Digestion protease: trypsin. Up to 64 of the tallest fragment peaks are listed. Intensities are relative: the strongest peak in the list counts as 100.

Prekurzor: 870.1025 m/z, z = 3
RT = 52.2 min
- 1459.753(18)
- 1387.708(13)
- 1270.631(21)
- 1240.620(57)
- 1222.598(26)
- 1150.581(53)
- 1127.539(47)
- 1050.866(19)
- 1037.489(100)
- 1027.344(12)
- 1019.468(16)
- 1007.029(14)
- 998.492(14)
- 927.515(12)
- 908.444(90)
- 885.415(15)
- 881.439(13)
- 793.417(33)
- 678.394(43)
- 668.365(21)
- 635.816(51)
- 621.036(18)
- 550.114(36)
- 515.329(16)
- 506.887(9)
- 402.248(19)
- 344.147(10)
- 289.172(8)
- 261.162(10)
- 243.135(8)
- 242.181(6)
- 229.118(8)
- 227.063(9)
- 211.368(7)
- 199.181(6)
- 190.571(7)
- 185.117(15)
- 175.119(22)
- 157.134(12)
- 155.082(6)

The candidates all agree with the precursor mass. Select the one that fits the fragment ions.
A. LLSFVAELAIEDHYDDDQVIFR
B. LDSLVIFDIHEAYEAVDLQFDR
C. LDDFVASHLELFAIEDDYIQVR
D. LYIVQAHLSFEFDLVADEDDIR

C
For the b and y ions, the match counts are 1 for A, 3 for B, 15 for C and 1 for D.

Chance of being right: 0.99
Assigned peaks: [(1037.49, "y8"), (908.44, "y7"), (1240.62, "b11"), (1150.58, "y9"), (1127.54, "b10"), (678.39, "y5"), (793.42, "y6"), (1222.60, "b11-18"), (175.12, "y1"), (402.25, "y3"), (515.33, "y4"), (1019.47, "y8-18"), (885.42, "b8"), (998.49, "b9"), (1387.71, "b12"), (261.16, "internal LF"), (344.15, "b3"), (243.14, "internal LE"), (229.12, "b2")]